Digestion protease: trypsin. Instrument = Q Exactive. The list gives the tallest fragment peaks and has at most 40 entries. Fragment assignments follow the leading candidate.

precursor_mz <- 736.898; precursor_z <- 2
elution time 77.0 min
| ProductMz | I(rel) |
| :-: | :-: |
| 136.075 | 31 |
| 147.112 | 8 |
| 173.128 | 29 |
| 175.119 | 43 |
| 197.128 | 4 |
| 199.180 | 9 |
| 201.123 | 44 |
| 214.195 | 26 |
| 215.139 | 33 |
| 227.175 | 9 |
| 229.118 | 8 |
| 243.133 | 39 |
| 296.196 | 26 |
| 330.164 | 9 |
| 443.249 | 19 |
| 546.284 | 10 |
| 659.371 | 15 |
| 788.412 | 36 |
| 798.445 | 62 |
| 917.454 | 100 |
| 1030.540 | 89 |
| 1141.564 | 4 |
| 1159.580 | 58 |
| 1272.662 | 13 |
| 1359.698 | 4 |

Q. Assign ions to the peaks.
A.
- y1 +R, 175.119
- y4 +ELQ[+0.9840], 546.284
- y5 +L, 659.371
- y6 +Q[+0.9840], 788.412
- y7 +E, 917.454
- y8 +I, 1030.540
- y9 +E, 1159.580
- y10 +L, 1272.662
- y11 +S, 1359.698
- b2 +LS, 201.123
- b4 +LE, 443.249
- y9-18, 1141.564
- b3-18, 296.196
- a2, 173.128
- int LE-28, 215.139
- int LE, 243.133
- int SLE, 330.164

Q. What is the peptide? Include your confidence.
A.
1. LSLEIEQ[+0.9840]LELQ[+0.9840]R	near certain

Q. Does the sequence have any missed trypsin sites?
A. No site was missed.

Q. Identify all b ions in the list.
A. b2 and b4.

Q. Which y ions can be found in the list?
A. y1, y4, y5, y6, y7, y8, y9, y10 and y11.

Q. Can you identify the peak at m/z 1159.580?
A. At m/z 1159.580: y9, corresponding to the last 9 residues (EIEQLELQR), charge 1+.